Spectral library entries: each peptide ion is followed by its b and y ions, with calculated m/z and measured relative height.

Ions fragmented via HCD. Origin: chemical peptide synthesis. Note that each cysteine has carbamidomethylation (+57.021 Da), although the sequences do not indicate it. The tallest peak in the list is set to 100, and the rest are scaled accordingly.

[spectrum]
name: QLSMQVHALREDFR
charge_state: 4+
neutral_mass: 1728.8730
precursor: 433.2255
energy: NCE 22
mz	norm. int.	assignment
242.1499	1	b2
322.1874	16	y2
348.5175	4	y8+++
381.5403	6	y9+++
418.2247	10	y6++
424.2266	16	y10+++
453.7432	5	y7++
467.9067	25	y11+++
496.9174	100	y12+++
522.2727	16	y8++
534.6121	9	y13+++
571.8069	9	y9++
635.8362	20	y10++
701.3564	2	y11++
744.8724	2	y12++

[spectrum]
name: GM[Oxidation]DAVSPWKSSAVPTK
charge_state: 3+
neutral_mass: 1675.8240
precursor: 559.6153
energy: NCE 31
mz	norm. int.	assignment
147.1128	14	y1
205.0641	25	b2
248.1605	7	y2
320.0911	20	b3
345.2133	88	y3
391.1282	9	b4
409.2425	5	y8++
444.2816	6	y4
490.1966	2	b5
502.2822	7	y9++
515.3188	3	y5
550.8086	54	y10++
594.3246	69	y11++
602.3508	11	y6
643.8588	27	y12++
679.3774	32	y13++
689.3828	39	y7
736.8908	100	y14++
817.4778	17	y8
1003.5571	5	y9
1100.6099	17	y10
1187.6418	7	y11

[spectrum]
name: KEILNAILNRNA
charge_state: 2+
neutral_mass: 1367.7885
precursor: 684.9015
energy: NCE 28
mz	norm. int.	assignment
258.1448	17	b2
360.1990	8	y3
371.2289	44	b3
474.2419	27	y4
484.3130	32	b4
583.3562	16	b10++
587.3260	58	y5
598.3559	6	b5
640.3777	17	b11++
669.3930	14	b6
700.4100	53	y6
771.4471	53	y7
782.4771	16	b7
885.4901	100	y8
895.5612	6	b8
998.5742	70	y9
1111.6582	51	y10
1240.7008	31	y11

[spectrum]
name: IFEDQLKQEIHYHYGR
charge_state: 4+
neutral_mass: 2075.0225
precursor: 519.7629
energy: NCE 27
mz	norm. int.	assignment
175.1190	3	y1
232.1404	1	y2
261.1598	6	b2
348.1666	2	y5++
390.2024	1	b3
395.2037	2	y3
416.6961	4	y6++
473.2381	6	y7++
524.6074	3	y12+++
532.2626	5	y4
537.7594	1	y8++
561.2826	1	b13+++
562.9498	8	y13+++
566.2877	1	b9++
601.7887	4	y9++
605.9639	53	y14+++
654.9868	100	y15+++
665.8362	5	y10++
695.3260	4	y5
786.4075	1	y12++
832.3849	2	y6
843.9210	3	y13++
908.4423	1	y14++
1131.5681	1	b9

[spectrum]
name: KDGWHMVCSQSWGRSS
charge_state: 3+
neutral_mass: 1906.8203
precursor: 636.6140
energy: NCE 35
mz	norm. int.	assignment
106.0499	20	y1
193.0819	11	y2
244.1292	13	b2
312.6481	36	b5++
378.1683	22	b6++
406.2045	42	y4
427.7025	14	b7++
551.2339	11	b9++
592.2838	50	y5
624.2889	51	b5
679.3158	100	y6
755.3293	20	b6
807.3744	29	y7
854.3978	17	b7
894.4064	33	y8
1054.4370	41	y9
1153.5055	15	y10

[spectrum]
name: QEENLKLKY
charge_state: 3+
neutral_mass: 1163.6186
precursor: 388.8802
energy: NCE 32
mz	norm. int.	assignment
182.0812	100	y1
276.1812	5	y4++
310.1761	68	y2
332.7232	13	y5++
389.7447	13	y6++
423.2602	29	y3
454.2660	9	y7++
492.2797	23	b8++
551.3552	48	y4
778.4822	8	y6

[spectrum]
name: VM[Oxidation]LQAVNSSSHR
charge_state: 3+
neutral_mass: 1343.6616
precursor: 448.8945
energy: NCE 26
mz	norm. int.	assignment
156.5926	1	y2++
175.1190	10	y1
243.6246	4	y4++
247.1111	41	b2
287.1406	11	y5++
312.1779	8	y2
344.1621	18	y6++
360.1952	9	b3
393.6963	5	y7++
399.2099	24	y3
429.2148	9	y8++
486.2419	39	y4
488.2537	19	b4
493.2441	10	y9++
549.7861	41	y10++
559.2908	55	b5
573.2739	51	y5
623.3038	19	y11++
658.3593	11	b6
687.3169	100	y6
772.4022	2	b7
786.3853	17	y7
857.4224	38	y8
859.4342	2	b8
985.4810	5	y9

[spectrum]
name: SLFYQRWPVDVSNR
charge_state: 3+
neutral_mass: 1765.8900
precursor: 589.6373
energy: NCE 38
mz	norm. int.	assignment
159.0923	15	imm W
175.1190	27	y1
201.1234	54	b2
289.1619	4	y2
348.1918	8	b3
376.1939	17	y3
393.7089	4	y7++
398.2110	1	b6++
475.2623	100	y4
486.7485	1	y8++
511.2551	1	b4
539.7771	1	b8++
564.7991	14	y9++
590.2892	50	y5
628.8284	30	y10++
689.3577	14	y6
710.3600	62	y11++
783.8942	81	y12++
786.4105	48	y7
795.4148	9	b6
840.4363	2	y13++
972.4897	17	y8
981.4941	2	b7